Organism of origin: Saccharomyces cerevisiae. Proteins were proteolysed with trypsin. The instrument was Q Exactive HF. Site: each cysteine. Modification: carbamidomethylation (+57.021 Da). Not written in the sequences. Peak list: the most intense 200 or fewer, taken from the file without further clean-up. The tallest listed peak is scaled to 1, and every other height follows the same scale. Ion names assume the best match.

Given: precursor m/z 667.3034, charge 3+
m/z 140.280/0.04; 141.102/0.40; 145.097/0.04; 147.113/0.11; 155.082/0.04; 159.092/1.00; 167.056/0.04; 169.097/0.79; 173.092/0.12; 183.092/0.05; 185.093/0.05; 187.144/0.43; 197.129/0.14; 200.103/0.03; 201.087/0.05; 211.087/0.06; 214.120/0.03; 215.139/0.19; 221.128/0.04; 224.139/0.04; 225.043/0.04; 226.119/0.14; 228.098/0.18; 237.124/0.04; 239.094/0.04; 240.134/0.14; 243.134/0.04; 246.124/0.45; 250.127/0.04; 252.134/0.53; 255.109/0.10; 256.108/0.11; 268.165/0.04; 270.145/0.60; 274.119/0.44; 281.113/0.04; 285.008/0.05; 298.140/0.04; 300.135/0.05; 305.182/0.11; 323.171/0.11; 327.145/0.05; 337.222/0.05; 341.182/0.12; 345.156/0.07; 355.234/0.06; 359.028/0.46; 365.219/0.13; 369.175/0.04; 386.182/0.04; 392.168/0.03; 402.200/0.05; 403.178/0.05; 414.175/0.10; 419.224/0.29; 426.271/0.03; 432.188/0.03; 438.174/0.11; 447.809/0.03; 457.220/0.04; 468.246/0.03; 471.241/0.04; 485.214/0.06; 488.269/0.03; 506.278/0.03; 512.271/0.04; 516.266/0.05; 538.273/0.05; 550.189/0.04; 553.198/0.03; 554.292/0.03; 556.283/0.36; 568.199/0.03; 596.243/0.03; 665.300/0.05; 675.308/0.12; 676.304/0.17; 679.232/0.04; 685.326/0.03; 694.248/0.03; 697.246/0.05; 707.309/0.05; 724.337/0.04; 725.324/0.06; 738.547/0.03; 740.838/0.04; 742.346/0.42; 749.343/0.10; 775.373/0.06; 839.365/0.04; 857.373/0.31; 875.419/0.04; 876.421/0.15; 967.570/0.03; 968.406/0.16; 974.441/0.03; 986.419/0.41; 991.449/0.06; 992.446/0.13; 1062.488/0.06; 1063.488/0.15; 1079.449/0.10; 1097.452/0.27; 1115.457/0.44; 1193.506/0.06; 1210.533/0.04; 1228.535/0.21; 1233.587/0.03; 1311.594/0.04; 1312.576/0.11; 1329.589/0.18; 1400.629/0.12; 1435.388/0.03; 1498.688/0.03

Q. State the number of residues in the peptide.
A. 19 residues long.

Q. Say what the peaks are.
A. 159.092 (Imm-W); 270.145 (internal PAT); 252.134 (internal PAT-H2O); 1115.457 (y10); 742.346 (y7); 986.419 (y9); 556.283 (y5); 857.373 (y8); 419.224 (y4); 1097.452 (y10-H2O); 1228.535 (y11); 1329.589 (y12); 228.098 (b3-H2O); 968.406 (y9-H2O); 240.134 (internal APA); 1400.629 (y13); 341.182 (internal APAT); 147.113 (y1); 305.182 (y3); 438.174 (internal GEHN); 749.343 (y14 2+); 414.175 (b4-H2O); 345.156 (internal ASW); 725.324 (y7-NH3); 485.214 (b5-H2O); 402.200 (y4-NH3); 327.145 (internal ASW-H2O); 665.300 (y12 2+); 538.273 (y5-H2O); 724.337 (y7-H2O); 1210.533 (y11-H2O); 512.271 (internal PATIE); 839.365 (y8-H2O); 685.326 (y6); 432.188 (b4)

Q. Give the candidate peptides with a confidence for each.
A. SASWAPATIEEDGEHNGTK [high]